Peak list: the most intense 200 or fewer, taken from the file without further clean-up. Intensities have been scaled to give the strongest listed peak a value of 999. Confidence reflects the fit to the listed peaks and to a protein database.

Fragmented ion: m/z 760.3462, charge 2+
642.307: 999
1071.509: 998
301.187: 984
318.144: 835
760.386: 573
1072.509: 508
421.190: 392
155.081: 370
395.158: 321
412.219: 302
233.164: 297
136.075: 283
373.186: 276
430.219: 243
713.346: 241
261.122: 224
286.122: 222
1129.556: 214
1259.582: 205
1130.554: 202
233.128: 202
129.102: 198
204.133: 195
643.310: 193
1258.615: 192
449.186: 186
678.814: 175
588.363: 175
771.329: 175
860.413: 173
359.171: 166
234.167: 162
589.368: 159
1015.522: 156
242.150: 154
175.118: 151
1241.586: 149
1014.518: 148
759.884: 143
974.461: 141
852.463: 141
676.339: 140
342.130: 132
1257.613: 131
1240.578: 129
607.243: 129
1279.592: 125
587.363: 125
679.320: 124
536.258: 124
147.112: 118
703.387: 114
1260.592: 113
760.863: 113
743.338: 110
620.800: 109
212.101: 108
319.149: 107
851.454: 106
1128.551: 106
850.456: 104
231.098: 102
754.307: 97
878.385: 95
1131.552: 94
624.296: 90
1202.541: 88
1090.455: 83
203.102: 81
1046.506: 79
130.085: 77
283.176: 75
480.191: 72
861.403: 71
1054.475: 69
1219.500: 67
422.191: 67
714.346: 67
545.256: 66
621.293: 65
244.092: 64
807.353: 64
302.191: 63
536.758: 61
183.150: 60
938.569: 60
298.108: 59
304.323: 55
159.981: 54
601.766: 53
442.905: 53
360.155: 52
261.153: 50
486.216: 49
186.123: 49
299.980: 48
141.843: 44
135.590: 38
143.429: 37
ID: YPGMPNFAPDEPGK, almost certain
Modified residues: none
Chemical formula: C69H98N16O21S
Calculated mass: 1518.6813 Da
Mass error: -2.3 ppm
Backbone bonds with an ion: 13 of 13
Protein: Serum paraoxonase/lactonase 3 (PON3, Q15166)
Species: Homo sapiens
Observed mass: 1518.678 Da
Annotated peaks: 147.112: y1 | 204.133: y2 | 301.187: y3 | 545.256: y5 | 642.307: y6 | 713.346: y7 | 860.413: y8 | 974.461: y9 | 1071.509: y10 | 536.258: y10²⁺ | 1202.541: y11 | 1259.582: y12 | 678.814: y13²⁺ | 261.122: b2 | 318.144: b3 | 449.186: b4 | 807.353: b7 | 878.385: b8 | 1090.455: b10 | 1219.500: b11 | 129.102: y1-H2O | 130.085: y1-NH3 | 186.123: y2-H2O | 283.176: y3-H2O | 412.219: y4-H2O | 624.296: y6-H2O | 1054.475: y10-NH3 | 233.128: a2 | 421.190: a4 | 155.081: int(PG) | 212.101: int(PN) | 286.122: int(PGM) | 342.130: int(PDE) | 359.171: int(PNF) | 136.075: imm. Y | 302.191: y3 isotope | 319.149: b3 isotope | 422.191: a4 isotope | 536.758: y10²⁺ isotope | 643.310: y6 isotope | 679.320: y13²⁺ isotope | 714.346: y7 isotope | 1072.509: y10 isotope | 1260.592: y12 isotope

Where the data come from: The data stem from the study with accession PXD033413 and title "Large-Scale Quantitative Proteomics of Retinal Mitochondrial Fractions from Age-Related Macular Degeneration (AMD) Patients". Sample source (organism): Homo sapiens. Conditions of this sample: material: retinal pigment epithelium, organelle-enriched fraction; clinical group: no AMD (Minnesota Grading System stage 1). Proteins were proteolysed with trypsin. Acquisition was done on Orbitrap Fusion Lumos.